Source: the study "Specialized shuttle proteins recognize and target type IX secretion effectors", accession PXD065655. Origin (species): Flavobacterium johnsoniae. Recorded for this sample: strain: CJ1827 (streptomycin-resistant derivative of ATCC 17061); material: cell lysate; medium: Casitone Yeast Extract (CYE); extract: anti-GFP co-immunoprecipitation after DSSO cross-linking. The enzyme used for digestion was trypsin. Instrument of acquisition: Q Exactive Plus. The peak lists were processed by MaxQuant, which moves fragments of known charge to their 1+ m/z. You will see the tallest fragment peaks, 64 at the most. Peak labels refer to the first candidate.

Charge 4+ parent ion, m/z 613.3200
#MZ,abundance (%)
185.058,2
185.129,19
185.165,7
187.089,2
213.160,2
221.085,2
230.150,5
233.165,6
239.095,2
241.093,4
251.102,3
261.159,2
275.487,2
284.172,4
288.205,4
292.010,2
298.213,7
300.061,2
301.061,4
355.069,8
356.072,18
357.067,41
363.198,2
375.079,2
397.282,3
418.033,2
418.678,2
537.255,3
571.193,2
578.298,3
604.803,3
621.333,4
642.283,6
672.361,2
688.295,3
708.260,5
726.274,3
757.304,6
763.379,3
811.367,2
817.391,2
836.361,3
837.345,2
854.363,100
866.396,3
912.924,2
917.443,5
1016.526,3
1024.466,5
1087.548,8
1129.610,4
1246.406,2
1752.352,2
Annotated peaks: y2 (284.172) | y5 (642.283) | y6 (757.304) | y7 (854.363) | y9 (1024.466) | y17^2 (912.924) | b2 (185.129) | b3 (298.213) | b4 (397.282) | y7-18 (836.361) | y7-17 (837.345) | y7-18^2 (418.678) | internal LV-28 (185.165) | internal LV (213.160) | internal TK (230.150) | internal PDDNEH (708.260)
ID: IALVTKPGVTM[Oxidation]ADLGIPDDNEHK
Confidence: highly likely, 85%
Competing matches: none of these - less likely, 15%
Precursor error: -0.6 ppm | Bond coverage: 9 of 22 | Cleavage: one end was not made by the enzyme